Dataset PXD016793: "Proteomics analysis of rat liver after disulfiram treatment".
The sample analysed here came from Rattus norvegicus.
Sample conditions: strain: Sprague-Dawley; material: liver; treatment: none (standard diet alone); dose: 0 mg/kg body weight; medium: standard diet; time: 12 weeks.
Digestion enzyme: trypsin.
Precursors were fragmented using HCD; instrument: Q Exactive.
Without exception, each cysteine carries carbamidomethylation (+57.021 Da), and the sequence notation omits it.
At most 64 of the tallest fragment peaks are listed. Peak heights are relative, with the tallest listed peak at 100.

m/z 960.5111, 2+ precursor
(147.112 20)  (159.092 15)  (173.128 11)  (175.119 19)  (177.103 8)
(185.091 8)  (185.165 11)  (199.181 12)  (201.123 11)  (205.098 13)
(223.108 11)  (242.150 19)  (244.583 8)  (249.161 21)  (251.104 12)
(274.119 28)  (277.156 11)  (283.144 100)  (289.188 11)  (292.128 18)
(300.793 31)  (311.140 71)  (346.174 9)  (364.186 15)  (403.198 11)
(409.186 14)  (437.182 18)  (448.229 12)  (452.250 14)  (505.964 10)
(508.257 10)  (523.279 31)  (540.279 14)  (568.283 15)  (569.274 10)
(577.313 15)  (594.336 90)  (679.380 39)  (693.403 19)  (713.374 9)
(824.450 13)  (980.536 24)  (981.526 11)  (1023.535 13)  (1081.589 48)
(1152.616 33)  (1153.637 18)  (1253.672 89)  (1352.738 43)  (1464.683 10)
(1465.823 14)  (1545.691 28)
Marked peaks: 147.112 y1 +K, 289.188 y3 +AA, 452.250 y4 +Y, 523.279 y5 +A, 679.380 y7 +GV, 980.536 y10 +TTV, 1081.589 y11 +T, 1152.616 y12 +A, 1253.672 y13 +T, 1352.738 y14 +V, 1465.823 y15 +L, 205.098 b2 +GF, 292.128 b3 +S, 568.283 b5 +YL, 201.123 y2-NH3, 274.119 b3-H2O, 437.182 b4-H2O, 1023.535 b10-H2O, 177.103 a2, 540.279 a5, 223.108 int. SY-CO, 249.161 int. YL-CO, 251.104 int. SY, 277.156 int. YL, 346.174 int. SYL-H2O, 364.186 int. SYL
Match: GFSYLVTATTTVGVAYAAK
Conf.: firm
Theoretical neutral mass: 1919.0040 Da
Error: +1.9 ppm
Share of listed intensity explained: 50%
Protein: Cytochrome b-c1 complex subunit Rieske, mitochondrial (Uqcrfs1, P20788)
Residues: 112-130
Neutral mass: 1919.008 Da
Order not shown by the fragments: G1-F2, T10-V12, G13-V14